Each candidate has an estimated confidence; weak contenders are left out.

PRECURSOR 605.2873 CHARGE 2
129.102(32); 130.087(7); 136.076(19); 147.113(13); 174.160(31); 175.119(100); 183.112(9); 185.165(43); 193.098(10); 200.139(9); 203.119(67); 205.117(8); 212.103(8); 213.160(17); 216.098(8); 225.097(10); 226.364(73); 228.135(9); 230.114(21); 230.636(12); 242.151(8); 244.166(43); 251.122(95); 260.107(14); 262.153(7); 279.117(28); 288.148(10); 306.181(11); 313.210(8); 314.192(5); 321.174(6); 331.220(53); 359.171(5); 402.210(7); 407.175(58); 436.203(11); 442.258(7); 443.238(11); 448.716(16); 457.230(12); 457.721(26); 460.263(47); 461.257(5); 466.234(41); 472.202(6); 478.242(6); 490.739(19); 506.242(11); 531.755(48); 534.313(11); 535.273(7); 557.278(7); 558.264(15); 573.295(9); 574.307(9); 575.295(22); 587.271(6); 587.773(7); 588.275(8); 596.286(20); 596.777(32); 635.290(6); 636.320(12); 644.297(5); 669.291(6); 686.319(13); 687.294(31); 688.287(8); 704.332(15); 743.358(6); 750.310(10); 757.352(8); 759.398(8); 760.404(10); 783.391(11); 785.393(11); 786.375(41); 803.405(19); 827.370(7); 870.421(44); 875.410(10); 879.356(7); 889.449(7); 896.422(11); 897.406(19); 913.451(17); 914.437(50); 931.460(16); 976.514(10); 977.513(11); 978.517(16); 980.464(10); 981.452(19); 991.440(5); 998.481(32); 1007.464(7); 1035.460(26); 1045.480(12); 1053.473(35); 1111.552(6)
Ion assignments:
175.12 → y1
200.14 → internal QV-CO
228.14 → internal QV
251.12 → a2
260.11 → internal MQ
279.12 → b2
288.15 → y4^2
313.21 → y2-H2O
314.19 → y2-NH3
331.22 → y2
407.18 → b3
442.26 → y3-H2O
443.24 → y3-NH3
457.23 → y7-H2O^2
457.72 → y7-NH3^2
460.26 → y3
466.23 → y7^2
472.20 → internal QVED
506.24 → b4
531.76 → y8^2
557.28 → y4-H2O
558.26 → y4-NH3
575.30 → y4
596.29 → p-H2O^2
596.78 → p-NH3^2
635.29 → b5
686.32 → y5-H2O
704.33 → y5
750.31 → b6
785.39 → y6-H2O
786.38 → y6-NH3
803.41 → y6
879.36 → b7
913.45 → y7-H2O
914.44 → y7-NH3
931.46 → y7
1007.46 → a8
1035.46 → b8
1045.48 → y8-NH3
Assignment: FMQVEDERR - high
Error: -0.6 ppm
Intensity explained: 50%
Protein: Myosin-10 (MYH10, P35580)
Protein positions: 1855-1863
Termini: one end was not made by the enzyme
Stretches of unproven order: none

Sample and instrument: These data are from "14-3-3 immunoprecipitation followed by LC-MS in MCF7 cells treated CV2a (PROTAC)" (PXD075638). Origin (species): Homo sapiens. Pan-14-3-3 antibody immunoprecipitation from 1 mg lysate on protein A/G magnetic beads, on-bead trypsin digestion, C18 desalting; nanoLC C18 50 cm, 68 min gradient, Orbitrap Exploris 480, DDA HCD positive mode. Sample details: strain: MCF7; material: cells; extract: pan-14-3-3 immunoprecipitation. Digestion enzyme: trypsin. The mass spectrometer used was Orbitrap Exploris 480, with HCD as the fragmentation method.